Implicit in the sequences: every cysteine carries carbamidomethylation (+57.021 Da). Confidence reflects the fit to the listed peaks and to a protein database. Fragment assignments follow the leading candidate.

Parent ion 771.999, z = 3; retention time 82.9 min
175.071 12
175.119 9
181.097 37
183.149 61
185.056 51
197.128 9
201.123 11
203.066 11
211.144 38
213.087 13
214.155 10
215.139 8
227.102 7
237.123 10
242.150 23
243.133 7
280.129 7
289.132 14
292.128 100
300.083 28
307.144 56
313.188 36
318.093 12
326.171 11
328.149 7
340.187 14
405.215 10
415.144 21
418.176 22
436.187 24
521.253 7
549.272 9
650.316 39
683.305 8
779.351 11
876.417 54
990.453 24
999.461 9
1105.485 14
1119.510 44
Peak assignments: 175.071 is a2; 183.149 is internal PL-CO; 185.056 is b2-H2O; 197.128 is internal TI-H2O; 203.066 is b2; 211.144 is internal PL; 213.087 is internal DP; 215.139 is internal TI; 227.102 is internal PE; 243.133 is internal LE; 289.132 is y2-H2O; 300.083 is b3-H2O; 307.144 is y2; 318.093 is b3; 326.171 is internal DPL; 328.149 is internal PET; 340.187 is internal PLE; 415.144 is b4; 418.176 is y3-H2O; 436.187 is y3; 549.272 is y4; 650.316 is y5; 779.351 is y6; 876.417 is y7; 990.453 is y8; 1105.485 is y9
Peptide: DSDPLETYCKDNPETIECK, probability 0.99
Modifications: only the fixed ones | Calculated mass: 2312.9777 Da | Cleavages seen: 11 of 18

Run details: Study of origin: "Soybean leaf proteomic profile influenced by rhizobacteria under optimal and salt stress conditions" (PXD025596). Taxonomy: Glycine max. Sample details: material: leaf; setting: growth chamber, vermiculite; time: 28 days after planting. Cleavage enzyme: trypsin. MS/MS acquired on Q Exactive HF.